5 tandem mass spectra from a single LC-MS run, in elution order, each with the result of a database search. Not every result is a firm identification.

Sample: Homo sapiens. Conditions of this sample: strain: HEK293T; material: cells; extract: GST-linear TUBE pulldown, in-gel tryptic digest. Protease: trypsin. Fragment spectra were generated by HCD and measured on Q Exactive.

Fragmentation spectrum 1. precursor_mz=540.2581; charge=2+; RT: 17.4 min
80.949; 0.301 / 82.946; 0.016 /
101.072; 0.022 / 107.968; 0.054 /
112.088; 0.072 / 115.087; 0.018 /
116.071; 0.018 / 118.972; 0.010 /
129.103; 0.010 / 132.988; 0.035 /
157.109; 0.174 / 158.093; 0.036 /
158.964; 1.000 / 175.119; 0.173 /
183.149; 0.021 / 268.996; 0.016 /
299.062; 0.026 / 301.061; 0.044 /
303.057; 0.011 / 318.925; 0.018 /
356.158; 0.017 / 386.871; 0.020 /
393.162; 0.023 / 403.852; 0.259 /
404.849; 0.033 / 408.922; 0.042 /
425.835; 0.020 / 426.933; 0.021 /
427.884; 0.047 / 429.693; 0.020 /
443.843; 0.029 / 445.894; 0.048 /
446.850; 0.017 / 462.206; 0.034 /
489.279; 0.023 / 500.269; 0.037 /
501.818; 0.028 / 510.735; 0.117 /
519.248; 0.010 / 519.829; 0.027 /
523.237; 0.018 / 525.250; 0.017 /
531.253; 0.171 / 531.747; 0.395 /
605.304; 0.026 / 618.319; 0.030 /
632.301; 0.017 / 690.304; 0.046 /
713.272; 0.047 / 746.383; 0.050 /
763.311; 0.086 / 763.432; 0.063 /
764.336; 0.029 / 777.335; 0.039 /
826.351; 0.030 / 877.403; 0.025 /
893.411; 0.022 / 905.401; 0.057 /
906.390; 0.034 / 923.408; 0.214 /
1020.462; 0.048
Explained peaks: 531.747: precursor-NH3^2 | 923.408: y8 | 157.109: y1-H2O | 175.119: y1 | 531.253: precursor-H2O^2 | 112.088: imm R-NH3 | 905.401: b8 | 713.272: y6 | 690.304: b6 | 777.335: b7 | 158.093: y1-NH3 | 462.206: y8^2 | 906.390: y8-NH3 | 826.351: y7 | 877.403: a8 | 101.072: imm Q
Putative peptide: RPISSC[+45.9877]SQR (high)
Looks chimeric with: STM[+15.9949]QELNSR [z=2] - 489.279: y4 | 618.319: y5 | 746.383: y6 | 893.411: y7

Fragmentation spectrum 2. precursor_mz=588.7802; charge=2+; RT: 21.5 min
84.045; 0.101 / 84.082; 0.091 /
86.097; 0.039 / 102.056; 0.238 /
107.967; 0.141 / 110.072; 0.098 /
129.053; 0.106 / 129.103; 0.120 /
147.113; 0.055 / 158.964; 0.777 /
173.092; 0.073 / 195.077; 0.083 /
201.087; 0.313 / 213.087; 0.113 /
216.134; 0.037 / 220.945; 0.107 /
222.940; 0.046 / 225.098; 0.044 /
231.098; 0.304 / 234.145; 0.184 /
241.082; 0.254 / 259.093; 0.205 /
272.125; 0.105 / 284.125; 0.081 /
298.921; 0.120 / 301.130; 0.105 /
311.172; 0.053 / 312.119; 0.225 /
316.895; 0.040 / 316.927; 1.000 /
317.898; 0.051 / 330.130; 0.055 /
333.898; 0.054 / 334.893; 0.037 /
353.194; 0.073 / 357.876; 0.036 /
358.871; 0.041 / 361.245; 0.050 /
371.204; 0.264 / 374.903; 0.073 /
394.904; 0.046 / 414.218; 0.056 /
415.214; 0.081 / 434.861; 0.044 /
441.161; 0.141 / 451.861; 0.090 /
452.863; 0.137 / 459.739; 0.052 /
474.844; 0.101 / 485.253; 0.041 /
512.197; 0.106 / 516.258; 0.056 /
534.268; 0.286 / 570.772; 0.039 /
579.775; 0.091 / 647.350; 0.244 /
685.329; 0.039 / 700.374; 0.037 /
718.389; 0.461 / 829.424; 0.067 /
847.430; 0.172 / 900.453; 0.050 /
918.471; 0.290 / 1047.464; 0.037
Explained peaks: 718.389: y6 | 201.087: EA internal | 231.098: a2 | 918.471: y8 | 534.268: y4 | 371.204: y3 | 241.082: b2-H2O | 647.350: y5 | 102.056: a1 | 312.119: b3-H2O | 259.093: b2 | 234.145: y2 | 847.430: y7 | 441.161: b4-H2O | 129.103: y1-H2O | 512.197: b5-H2O | 272.125: AEA internal | 301.130: YH internal | 84.045: imm E-H2O | 110.072: imm H | 579.775: precursor-H2O^2 | 84.082: imm K-NH3 | 415.214: y7-H2O^2 | 173.092: EA-CO internal | 353.194: y3-H2O | 829.424: y7-H2O | 516.258: y4-H2O | 330.130: b3 | 147.113: y1 | 459.739: y8^2 | 900.453: y8-H2O | 225.098: HS internal | 485.253: ALYH internal | 86.097: imm L/I | 700.374: y6-H2O | 216.134: y2-H2O
Putative peptide: EEAEALYHSK (very high)

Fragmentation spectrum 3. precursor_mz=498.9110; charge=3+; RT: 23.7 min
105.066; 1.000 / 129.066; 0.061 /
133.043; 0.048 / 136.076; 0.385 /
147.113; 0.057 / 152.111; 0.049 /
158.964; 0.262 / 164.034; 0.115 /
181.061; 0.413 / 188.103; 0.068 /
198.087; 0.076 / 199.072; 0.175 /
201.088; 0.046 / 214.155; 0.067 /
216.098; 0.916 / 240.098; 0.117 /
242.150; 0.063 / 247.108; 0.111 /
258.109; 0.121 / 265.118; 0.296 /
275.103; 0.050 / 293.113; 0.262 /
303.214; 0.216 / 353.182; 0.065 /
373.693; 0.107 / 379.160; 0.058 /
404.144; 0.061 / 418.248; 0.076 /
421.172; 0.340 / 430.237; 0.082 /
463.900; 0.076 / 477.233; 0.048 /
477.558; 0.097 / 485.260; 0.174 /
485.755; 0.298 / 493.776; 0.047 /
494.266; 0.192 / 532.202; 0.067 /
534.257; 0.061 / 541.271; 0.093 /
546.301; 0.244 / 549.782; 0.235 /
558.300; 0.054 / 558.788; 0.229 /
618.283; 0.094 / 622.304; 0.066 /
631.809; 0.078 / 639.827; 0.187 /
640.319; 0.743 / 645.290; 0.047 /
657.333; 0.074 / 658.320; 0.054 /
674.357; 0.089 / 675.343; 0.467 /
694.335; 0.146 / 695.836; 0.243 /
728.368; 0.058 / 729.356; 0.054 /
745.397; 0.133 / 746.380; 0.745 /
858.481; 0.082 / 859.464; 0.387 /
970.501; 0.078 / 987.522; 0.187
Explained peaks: no assignments
Putative peptide: no peptide assigned

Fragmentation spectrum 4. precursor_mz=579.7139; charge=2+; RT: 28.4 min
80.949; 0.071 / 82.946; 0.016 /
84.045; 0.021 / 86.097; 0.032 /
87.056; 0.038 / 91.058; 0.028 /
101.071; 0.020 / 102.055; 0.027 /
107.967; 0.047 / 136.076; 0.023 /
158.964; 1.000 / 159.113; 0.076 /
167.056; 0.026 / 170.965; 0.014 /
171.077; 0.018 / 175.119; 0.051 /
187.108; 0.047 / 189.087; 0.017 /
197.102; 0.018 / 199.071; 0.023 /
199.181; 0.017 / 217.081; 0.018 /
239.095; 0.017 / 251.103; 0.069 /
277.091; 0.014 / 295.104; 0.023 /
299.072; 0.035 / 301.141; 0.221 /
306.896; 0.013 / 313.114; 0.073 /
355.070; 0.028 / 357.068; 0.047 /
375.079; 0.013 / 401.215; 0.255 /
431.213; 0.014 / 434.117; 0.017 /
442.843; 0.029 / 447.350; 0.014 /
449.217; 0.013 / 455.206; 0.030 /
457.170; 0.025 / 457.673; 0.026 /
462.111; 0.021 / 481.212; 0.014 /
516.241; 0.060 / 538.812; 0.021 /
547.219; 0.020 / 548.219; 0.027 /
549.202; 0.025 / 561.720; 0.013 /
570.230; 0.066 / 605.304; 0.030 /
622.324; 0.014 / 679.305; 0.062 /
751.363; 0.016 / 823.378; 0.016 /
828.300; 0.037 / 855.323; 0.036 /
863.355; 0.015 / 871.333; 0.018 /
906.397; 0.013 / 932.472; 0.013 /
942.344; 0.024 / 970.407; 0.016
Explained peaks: 401.215: y3 | 313.114: b3-H2O | 679.305: y5 | 516.241: y4 | 175.119: y1 | 87.056: imm N | 828.300: y6 | 102.055: a1 | 942.344: y7 | 136.076: imm Y | 199.071: b2-H2O | 84.045: imm E-H2O | 462.111: b4-H2O | 217.081: b2 | 189.087: a2
Putative peptide: ESNC[+45.9877]YDPER (high)

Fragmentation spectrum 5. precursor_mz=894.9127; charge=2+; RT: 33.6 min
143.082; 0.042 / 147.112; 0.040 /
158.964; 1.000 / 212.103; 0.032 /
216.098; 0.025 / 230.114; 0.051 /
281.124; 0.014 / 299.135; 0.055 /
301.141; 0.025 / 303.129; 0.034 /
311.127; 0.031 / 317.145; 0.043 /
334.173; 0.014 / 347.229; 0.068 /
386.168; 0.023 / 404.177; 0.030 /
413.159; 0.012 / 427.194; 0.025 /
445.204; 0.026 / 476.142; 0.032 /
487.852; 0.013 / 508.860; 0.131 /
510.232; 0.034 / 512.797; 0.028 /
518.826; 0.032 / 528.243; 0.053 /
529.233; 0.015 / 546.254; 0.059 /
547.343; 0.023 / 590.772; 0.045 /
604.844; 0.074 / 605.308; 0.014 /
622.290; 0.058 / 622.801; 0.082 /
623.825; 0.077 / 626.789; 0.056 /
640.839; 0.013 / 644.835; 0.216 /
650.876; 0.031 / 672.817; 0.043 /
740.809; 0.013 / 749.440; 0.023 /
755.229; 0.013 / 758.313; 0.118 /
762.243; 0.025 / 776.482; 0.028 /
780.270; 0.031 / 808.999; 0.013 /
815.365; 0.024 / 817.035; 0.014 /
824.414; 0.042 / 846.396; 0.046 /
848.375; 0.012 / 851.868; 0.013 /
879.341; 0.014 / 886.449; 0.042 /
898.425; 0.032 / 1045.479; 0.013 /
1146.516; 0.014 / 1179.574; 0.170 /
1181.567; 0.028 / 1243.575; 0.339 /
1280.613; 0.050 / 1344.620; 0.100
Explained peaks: 1243.575: y11 | 1179.574: y11-CH4SO | 1344.620: y12 | 347.229: y3 | 546.254: b6 | 622.290: y11^2 | 299.135: b4-H2O | 528.243: b6-H2O | 230.114: b3 | 672.817: y12^2 | 317.145: b4 | 143.082: b2 | 147.112: y1 | 303.129: SSQ internal | 212.103: b3-H2O | 404.177: SSQT internal | 445.204: b5 | 427.194: b5-H2O | 815.365: y15-NH3^2 | 547.343: y5 | 749.440: y7 | 1146.516: y10 | 1045.479: y9
Putative peptide: AASSQTPTM[+15.9949]C[+45.9877]TTTVTVK (high)